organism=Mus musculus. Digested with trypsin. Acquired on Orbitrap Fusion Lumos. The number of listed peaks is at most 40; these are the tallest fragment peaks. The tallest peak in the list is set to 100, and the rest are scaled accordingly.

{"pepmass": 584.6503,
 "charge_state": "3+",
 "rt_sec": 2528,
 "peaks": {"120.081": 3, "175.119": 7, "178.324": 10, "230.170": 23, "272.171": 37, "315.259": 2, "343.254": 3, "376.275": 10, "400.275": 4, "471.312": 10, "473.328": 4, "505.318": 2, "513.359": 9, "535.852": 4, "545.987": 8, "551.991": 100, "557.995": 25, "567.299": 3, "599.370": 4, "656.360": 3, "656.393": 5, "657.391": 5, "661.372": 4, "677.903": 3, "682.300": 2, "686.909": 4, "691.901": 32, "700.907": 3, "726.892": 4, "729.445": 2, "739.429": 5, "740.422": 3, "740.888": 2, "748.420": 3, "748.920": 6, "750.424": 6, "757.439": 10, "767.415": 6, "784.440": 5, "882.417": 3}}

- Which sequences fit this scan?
  (+229.16)-IGAQGTISLSRS(+79.97)PR - almost certain

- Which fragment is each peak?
  p-H3PO4+++: 551.99
y2: 272.17
b12-H3PO4++: 691.90
whole tag: 230.17
b6: 757.44
b3: 471.31
y1: 175.12
y7-H3PO4: 784.44
b6-H2O: 739.43
b11++: 657.39
b5: 656.39
b4: 599.37
b2: 400.28
y13-H3PO4++: 656.36
y7: 882.42
b1: 343.25
y5: 682.30
a6: 729.45
b12++: 740.89
a1: 315.26

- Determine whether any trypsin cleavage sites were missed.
  1, namely after R11.

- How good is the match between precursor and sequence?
  Against the calculated m/z of 584.6504, the error is -0.2 ppm.

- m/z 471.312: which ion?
  m/z 471.312, ion b3, the first 3 residues (IGA), charge 1+.